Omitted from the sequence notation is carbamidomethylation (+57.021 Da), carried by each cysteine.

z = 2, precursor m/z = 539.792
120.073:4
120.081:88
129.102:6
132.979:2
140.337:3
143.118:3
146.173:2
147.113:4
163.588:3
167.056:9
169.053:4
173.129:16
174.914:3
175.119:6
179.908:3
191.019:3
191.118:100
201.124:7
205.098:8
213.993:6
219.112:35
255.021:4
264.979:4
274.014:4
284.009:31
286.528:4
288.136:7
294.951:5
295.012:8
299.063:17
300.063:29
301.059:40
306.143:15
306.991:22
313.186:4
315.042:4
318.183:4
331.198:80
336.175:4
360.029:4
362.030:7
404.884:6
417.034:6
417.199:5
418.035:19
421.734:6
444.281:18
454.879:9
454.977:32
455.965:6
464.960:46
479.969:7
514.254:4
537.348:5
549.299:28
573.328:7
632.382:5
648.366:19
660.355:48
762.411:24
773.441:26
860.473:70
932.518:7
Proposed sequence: AFSLSELPSK
P(correct): 0.99
Other candidates: none close
Modifications: none; Chemical formula: C49H79N11O16; Observed mass: 1077.569 Da; Order not shown by the fragments: A1-F2, P8-S9
Assignments:
ion	m/z
imm F	120.08
y1-H2O	129.10
y1	147.11
int(SL-CO)	173.13
a2	191.12
int(SL)	201.12
b2	219.11
b3-H2O	288.14
b3	306.14
y3-H2O	313.19
y3	331.20
int(SLSE)	417.20
y8-H2O++	421.73
y4	444.28
y5	573.33
y6	660.36
y7	773.44
y8	860.47

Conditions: The biological source of the sample is Homo sapiens. Ion dissociation was performed by HCD.